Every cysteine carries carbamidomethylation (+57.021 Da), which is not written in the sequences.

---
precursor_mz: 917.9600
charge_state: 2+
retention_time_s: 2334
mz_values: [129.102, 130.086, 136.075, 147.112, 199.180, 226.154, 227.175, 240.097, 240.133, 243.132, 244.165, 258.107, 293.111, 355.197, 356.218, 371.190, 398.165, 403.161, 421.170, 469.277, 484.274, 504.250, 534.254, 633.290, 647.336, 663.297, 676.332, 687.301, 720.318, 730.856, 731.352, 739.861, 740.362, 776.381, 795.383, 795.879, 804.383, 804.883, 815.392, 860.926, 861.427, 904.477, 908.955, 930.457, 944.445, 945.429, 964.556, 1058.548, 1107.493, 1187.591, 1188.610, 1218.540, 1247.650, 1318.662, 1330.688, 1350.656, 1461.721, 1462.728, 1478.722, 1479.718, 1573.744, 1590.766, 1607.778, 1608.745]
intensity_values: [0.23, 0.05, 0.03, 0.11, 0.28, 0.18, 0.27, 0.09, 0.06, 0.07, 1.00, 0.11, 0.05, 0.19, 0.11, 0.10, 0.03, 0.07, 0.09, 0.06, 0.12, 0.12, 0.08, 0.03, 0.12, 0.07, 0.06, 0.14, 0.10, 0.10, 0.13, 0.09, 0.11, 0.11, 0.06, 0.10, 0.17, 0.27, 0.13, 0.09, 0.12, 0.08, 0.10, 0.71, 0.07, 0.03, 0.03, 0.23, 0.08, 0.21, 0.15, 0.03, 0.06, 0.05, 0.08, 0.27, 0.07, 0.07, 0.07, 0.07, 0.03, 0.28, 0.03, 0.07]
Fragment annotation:
* 147.112 = y1+ +K
* 244.165 = y2+ +P
* 504.250 = y4+ +ME
* 633.290 = y5+ +E
* 720.318 = y6+ +S
* 930.457 = y8+ +PL
* 1058.548 = y9+ +K
* 1187.591 = y10+ +E
* 1350.656 = y11+ +Y
* 1478.722 = y12+ +Q
* 739.861 = y12++
* 1607.778 = y13+ +E
* 804.383 = y13++
* 860.926 = y14++ +L
* 227.175 = b2+ +IL
* 356.218 = b3+ +E
* 484.274 = b4+ +Q
* 647.336 = b5+ +Y
* 776.381 = b6+ +E
* 904.477 = b7+ +K
* 1330.688 = b11+
* 1461.721 = b12+ +M
* 1590.766 = b13+ +E
* 795.879 = b13++
* 129.102 = y1-H2O+
* 130.086 = y1-NH3+
* 226.154 = y2-H2O+
* 355.197 = y3-H2O+
* 815.392 = y7-H2O+
* 730.856 = y12-H2O++
* 731.352 = y12-NH3++
* 795.383 = y13-H2O++
* 1573.744 = b13-NH3+
* 199.180 = a2+
* 908.955 = precursor-NH3++
* 240.097 = int(EQ-H2O)
* 243.132 = int(LE)
* 258.107 = int(EQ)
* 293.111 = int(YE)
* 371.190 = int(LEQ)
* 403.161 = int(EQY-H2O)
* 421.170 = int(EQY)
* 534.254 = int(LEQY)
* 687.301 = int(PLSEME)
* 136.075 = Imm-Y
* 740.362 = y12++ isotope
* 804.883 = y13++ isotope
* 861.427 = y14++ isotope
* 1462.728 = b12+ isotope
* 1479.718 = y12+ isotope
Interpretation: ILEQYEKPLSEMEPK as its M+1 isotope
ID confidence: high, 90%
Other candidates: n/a
Modifications: none; Elemental formula: C82H132N18O27S; Explained intensity: 90%; Source protein: Rho guanine nucleotide exchange factor 10 (ARHGEF10, O15013); Position in protein: 443-457; Species: Homo sapiens; Precursor neutral mass: 1833.905 Da (M+1 peak)

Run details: The sample derives from Homo sapiens. The protease here was trypsin. Method used for fragmentation: HCD.